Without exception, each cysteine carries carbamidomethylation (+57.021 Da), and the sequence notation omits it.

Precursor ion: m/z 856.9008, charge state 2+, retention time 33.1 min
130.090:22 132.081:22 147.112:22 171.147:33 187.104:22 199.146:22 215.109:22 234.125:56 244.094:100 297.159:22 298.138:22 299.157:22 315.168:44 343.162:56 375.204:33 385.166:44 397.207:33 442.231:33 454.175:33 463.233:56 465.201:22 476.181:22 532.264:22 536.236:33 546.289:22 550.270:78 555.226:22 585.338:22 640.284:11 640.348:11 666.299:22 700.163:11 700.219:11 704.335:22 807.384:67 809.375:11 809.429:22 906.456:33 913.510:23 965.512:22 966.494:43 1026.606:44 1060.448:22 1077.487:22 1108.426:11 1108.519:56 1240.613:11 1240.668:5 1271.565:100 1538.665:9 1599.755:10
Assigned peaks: 147.112 -> y_1; 463.233 -> y_4; 550.270 -> y_5; 807.384 -> y_7; 906.456 -> y_8; 1108.519 -> y_10; 1271.565 -> y_11; 244.094 -> b_3; 343.162 -> b_4; 442.231 -> b_5; 315.168 -> y_3-NH3; 532.264 -> y_5-H2O; 199.146 -> int VV; 465.201 -> int VYSD
Suggested sequence: GADVVYSDVWASMGQK
Confidence: 0.99
Mods: none
Chemical formula: C75H113N19O25S
Error: -0.3 ppm
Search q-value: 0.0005
Source protein: ornithine carbamoyltransferase (LOC101498623, A0A1S2Y883)
Residues: 275-290
Precursor neutral mass: 1711.787 Da

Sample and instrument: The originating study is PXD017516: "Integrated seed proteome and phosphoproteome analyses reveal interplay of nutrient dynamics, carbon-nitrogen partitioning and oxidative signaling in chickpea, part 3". The sample material stems from Cicer arietinum. The sample: material: seed; extract: TiO2 phosphopeptide enrichment. Cleavage enzyme: trypsin. MS/MS acquired on TripleTOF 6600.